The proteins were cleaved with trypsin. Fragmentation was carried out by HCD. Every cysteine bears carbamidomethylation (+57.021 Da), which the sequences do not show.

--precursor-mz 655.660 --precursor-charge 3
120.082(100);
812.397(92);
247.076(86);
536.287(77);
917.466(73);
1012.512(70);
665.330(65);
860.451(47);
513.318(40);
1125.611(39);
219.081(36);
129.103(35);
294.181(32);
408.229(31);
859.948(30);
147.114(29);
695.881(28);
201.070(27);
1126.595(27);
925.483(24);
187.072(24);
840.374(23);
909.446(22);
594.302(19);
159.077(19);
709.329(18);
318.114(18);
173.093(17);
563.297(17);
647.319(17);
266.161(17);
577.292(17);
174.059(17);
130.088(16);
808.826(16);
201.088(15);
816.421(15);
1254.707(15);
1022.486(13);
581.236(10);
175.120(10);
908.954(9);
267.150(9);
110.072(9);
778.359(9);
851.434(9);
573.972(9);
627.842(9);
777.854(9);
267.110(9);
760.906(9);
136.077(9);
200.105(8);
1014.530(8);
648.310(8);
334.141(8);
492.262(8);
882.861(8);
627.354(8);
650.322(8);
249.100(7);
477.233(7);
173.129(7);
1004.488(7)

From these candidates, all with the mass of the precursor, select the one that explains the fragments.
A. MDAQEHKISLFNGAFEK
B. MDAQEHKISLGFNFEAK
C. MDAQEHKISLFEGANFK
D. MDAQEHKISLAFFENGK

Option C, MDAQEHKISLFEGANFK. Matched b and y ions by option: 16 for A, 15 for B, 19 for C and 15 for D.

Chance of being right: 0.99
Peak labels: 110.07 (immonium H); 120.08 (immonium F); 129.10 (y1-H2O); 130.09 (y1-NH3); 147.11 (y1); 159.08 (int(DA-CO)); 187.07 (int(DA)); 200.11 (int(AQ)); 219.08 (a2); 247.08 (b2); 249.10 (int(EH-H2O)); 266.16 (int(HK)); 267.11 (int(EH)); 294.18 (y2); 318.11 (b3); 334.14 (int(FEG)); 408.23 (y3); 477.23 (b8^2+); 536.29 (y5); 563.30 (y10^2+); 577.29 (b10^2+); 627.35 (y11^2+); 647.32 (y6-H2O); 648.31 (y6-NH3); 665.33 (y6); 695.88 (y12^2+); 812.40 (y7); 840.37 (b7); 851.43 (y15-NH3^2+); 859.95 (y15^2+); 860.45 (y15^2+ iso1); 908.95 (y16-NH3^2+); 917.47 (y16^2+); 925.48 (y8); 1012.51 (y9); 1022.49 (b9-H2O); 1125.61 (y10)